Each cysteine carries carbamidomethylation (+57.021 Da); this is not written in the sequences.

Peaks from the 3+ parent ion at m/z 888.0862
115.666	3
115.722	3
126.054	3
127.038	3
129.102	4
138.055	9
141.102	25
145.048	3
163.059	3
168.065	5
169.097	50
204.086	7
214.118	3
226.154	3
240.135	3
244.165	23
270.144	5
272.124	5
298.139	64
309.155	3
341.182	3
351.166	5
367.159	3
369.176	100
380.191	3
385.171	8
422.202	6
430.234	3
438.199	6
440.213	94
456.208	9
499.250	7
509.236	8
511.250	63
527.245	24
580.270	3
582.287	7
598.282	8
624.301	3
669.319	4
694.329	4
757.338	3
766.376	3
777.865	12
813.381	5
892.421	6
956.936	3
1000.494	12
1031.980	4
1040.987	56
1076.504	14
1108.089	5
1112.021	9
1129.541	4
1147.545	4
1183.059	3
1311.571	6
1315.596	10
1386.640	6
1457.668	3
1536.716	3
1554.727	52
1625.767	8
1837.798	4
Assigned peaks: b4 = 369.176; b5 = 440.213; b3 = 298.139; b6 = 511.250; y21^2 = 1040.987; y15 = 1554.727; b2 = 169.097; a2 = 141.102; int(PAESAA) = 527.245; y2 = 244.165; y22^2 = 1076.504; y9 = 1000.494; y15^2 = 777.865; y12 = 1315.596; y23^2 = 1112.021; int(PAESA) = 456.208; y16 = 1625.767; int(PAES) = 385.171; b7 = 582.287; y18^2 = 892.421; b5-18 = 422.202; y13 = 1386.640; b4-18 = 351.166; y16^2 = 813.381; int(AEA) = 272.124; a3 = 270.144; y1-18 = 129.102; y24^2 = 1147.545; y21-18^2 = 1031.980; y10 = 1129.541; y4 = 430.234; int(AAA) = 214.118; int(AAP) = 240.135; y25^2 = 1183.059; y14 = 1457.668; a4 = 341.182; y2-18 = 226.154; y15-18 = 1536.716; y19^2 = 956.936
Possible identities:
1) (+26.02)-AAEAAAAPAESAAPAAGEEPSKEEGEPK	90%
Precursor mass error: -1.4 ppm | Bonds covered: 17 of 27 | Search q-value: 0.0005 | From protein: Brain acid soluble protein 1 (BASP1, P80723) | Location: 122-149 | Taxon: Homo sapiens | Order not shown by the fragments: A1-A2, P8-A9, S11-A12, G17-E18, P20-E24, G25-E26, P27-K28

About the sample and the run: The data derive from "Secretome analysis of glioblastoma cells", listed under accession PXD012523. Sample: Homo sapiens. The study asks which proteins glioblastoma cells secrete under hypoxia in a PERK-dependent way. Conditioned serum-free media from LN308 cells were collected after 72 h under hypoxia or normoxia, with or without the PERK inhibitor GSK2606414, and analysed by label-free shotgun proteomics. The sample: strain: LN308 glioblastoma cell line; material: conditioned medium (secretome); medium: serum-free DMEM; extract: ethanol-precipitated proteins, tryptic digest. Proteins were cut into peptides with trypsin. Instrument = Q Exactive; fragmentation = HCD.